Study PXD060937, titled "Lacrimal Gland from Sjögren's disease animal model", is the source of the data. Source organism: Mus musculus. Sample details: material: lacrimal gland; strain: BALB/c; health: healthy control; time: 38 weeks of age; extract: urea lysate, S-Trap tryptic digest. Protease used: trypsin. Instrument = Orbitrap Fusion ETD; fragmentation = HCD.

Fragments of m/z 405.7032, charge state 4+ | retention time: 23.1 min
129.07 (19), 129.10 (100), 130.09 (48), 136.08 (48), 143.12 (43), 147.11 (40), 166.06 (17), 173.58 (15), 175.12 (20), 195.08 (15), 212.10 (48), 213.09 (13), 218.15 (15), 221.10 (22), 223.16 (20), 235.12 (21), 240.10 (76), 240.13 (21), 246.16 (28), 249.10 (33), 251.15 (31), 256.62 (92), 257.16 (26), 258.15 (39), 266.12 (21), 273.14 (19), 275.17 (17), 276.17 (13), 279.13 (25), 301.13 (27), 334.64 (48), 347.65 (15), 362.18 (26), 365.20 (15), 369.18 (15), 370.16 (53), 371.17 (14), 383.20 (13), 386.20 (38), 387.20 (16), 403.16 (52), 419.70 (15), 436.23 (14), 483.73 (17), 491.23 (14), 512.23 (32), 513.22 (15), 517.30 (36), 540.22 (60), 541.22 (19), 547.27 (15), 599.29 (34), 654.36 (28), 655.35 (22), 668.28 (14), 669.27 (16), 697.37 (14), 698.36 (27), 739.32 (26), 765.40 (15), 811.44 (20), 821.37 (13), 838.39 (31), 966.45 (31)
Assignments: y1 +K 147.11, y2 +Q 275.17, y4 +LE 517.30, y5 +H 654.36, b2 +QE[-18.0106] 240.10, b3 +Y 403.16, b4 +H 540.22, b5 +Q 668.28, b5++ 334.64, b6 +A 739.32, b6++ 370.16, b7 +V 838.39, b7++ 419.70, b8 +Q 966.45, b8++ 483.73, y1-H2O 129.10, y1-NH3 130.09, y2-H2O 257.16, y2-NH3 258.15, y3-H2O 386.20, y6-NH3 765.40, y6-NH3++ 383.20, b7-NH3 821.37, a2 212.10, a4 512.23, int(HL-CO) 223.16, int(HL) 251.15, int(HQ) 266.12, int(YH-CO) 273.14, int(YH) 301.13, int(VQH) 365.20, int(HQAV) 436.23, imm(Y) 136.08
First choice: QE[-18.0106]YHQAVQHLEQK - 0.75
Measured neutral mass: 1618.784 Da